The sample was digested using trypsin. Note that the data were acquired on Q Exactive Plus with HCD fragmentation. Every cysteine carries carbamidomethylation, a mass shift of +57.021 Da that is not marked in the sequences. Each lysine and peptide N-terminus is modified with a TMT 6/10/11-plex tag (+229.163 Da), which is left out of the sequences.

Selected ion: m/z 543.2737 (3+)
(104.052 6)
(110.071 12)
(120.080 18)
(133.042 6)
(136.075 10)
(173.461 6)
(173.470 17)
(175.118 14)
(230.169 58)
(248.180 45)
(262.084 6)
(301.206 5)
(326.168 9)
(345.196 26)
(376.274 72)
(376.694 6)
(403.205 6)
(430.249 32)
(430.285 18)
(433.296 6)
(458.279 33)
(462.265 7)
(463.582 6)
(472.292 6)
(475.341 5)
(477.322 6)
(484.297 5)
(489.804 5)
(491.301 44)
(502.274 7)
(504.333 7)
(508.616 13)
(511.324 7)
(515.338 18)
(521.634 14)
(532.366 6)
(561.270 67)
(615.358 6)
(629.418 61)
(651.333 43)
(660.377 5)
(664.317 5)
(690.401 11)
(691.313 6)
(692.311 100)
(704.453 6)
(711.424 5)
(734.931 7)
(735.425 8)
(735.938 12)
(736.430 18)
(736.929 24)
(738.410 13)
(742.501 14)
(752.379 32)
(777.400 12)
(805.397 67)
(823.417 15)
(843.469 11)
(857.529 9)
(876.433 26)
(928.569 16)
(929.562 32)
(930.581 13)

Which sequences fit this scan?
SEDMLATCDK 99%

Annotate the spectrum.
104.052 -> M immonium | 133.042 -> C(cam) immonium | 230.169 -> whole tag | 262.084 -> internal TC | 326.168 -> y3++ | 376.274 -> y1 | 376.694 -> y4++ | 403.205 -> y5-H2O++ | 491.301 -> y2 | 561.270 -> b3 | 651.333 -> y3 | 664.317 -> a4 | 692.311 -> b4 | 752.379 -> y4 | 777.400 -> a5 | 805.397 -> b5 | 823.417 -> y5 | 876.433 -> b6

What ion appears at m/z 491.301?
The peak at m/z 491.301 is assigned to y2, which represents the last 2 residues (DK), charge 1+.

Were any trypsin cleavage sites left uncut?
No missed sites.

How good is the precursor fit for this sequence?
The theoretical m/z is 543.2739, which gives an error of -0.4 ppm.